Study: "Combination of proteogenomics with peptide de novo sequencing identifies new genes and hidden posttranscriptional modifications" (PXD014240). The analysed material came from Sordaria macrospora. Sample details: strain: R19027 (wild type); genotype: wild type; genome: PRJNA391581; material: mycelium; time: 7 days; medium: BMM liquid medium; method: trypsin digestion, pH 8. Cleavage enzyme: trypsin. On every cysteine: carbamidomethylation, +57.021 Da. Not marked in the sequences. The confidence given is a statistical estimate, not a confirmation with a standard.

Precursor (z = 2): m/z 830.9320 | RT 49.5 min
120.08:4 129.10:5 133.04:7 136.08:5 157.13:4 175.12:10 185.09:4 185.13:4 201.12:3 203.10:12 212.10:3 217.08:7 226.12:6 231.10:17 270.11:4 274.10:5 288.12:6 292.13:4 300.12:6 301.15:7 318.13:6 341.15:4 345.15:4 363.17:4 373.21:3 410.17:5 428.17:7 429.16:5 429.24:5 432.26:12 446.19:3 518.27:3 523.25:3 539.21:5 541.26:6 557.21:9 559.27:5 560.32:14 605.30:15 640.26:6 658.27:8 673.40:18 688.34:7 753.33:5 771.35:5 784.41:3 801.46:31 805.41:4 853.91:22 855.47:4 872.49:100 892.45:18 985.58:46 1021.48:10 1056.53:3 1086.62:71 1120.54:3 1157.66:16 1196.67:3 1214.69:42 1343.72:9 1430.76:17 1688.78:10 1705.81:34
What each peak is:
ion	m/z
internal IA-CO	157.13
y(1)	175.12
internal IA	185.13
a(2)	203.10
internal ES	217.08
b(2)	231.10
internal SEG	274.10
b(3)-H2O	300.12
b(3)	318.13
b(4)-H2O	429.16
y(4)	432.26
y(5)	560.32
b(7)-H2O	658.27
y(6)	673.40
b(8)-H2O	771.35
y(7)	801.46
y(8)-NH3	855.47
y(8)	872.49
y(9)	985.58
y(10)	1086.62
y(11)	1157.66
y(12)-H2O	1196.67
y(12)	1214.69
y(13)	1343.72
y(14)	1430.76
Best hit: TESEGATIAQLQSAVR [very strong, 99%]
Modifications: none
Theoretical neutral mass: 1659.8428 Da
Precursor error: +4.0 ppm
Explained intensity: 64%
Cleavages seen: 12 of 15
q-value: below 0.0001
Taxon: Sordaria macrospora
Order taken from the database: T1-E2, S13-V15